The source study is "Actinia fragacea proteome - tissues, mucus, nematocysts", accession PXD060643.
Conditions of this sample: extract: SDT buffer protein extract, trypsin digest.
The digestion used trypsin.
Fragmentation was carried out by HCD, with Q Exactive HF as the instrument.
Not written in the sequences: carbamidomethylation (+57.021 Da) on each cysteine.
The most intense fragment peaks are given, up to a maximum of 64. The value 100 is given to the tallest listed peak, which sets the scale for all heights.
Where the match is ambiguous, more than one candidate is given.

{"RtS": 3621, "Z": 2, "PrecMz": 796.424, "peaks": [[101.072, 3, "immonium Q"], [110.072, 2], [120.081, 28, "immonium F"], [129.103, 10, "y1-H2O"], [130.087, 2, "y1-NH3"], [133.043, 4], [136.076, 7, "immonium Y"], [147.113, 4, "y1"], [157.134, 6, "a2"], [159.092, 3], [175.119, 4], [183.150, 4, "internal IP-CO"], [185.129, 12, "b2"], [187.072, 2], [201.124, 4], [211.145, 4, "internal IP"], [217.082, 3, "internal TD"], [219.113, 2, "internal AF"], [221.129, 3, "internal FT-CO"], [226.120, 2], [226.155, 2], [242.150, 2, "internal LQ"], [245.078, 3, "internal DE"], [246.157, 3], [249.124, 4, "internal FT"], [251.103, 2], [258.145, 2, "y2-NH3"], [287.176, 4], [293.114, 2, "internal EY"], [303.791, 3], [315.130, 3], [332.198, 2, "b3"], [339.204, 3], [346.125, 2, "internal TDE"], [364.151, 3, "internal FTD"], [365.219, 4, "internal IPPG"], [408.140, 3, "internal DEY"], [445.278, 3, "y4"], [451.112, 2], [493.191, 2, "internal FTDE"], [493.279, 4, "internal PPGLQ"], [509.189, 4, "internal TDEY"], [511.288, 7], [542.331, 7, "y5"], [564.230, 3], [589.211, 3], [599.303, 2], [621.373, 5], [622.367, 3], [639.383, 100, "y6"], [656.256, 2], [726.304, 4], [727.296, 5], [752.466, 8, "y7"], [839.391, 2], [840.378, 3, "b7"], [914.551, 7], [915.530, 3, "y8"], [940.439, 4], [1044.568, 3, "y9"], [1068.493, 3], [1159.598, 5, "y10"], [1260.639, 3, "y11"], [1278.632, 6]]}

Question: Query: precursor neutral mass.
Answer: Applying (m/z − 1.00728) × 2 yields 1590.833 Da.

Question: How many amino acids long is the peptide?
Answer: A total of 14 residues.

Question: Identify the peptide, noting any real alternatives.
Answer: IAFTDEYIPPGLQK (99%)

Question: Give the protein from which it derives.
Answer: Uncharacterized protein LOC116307564 (LOC116307564, A0A6P8J792, Actinia tenebrosa), residues 191 to 204.

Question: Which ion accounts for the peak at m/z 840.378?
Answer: At m/z 840.378 the ion is b7, which denotes the first 7 residues (IAFTDEY), charge 1+.

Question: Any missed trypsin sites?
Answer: Zero missed sites.

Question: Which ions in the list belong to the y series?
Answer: y1, y4, y5, y6, y7, y8, y9, y10 and y11.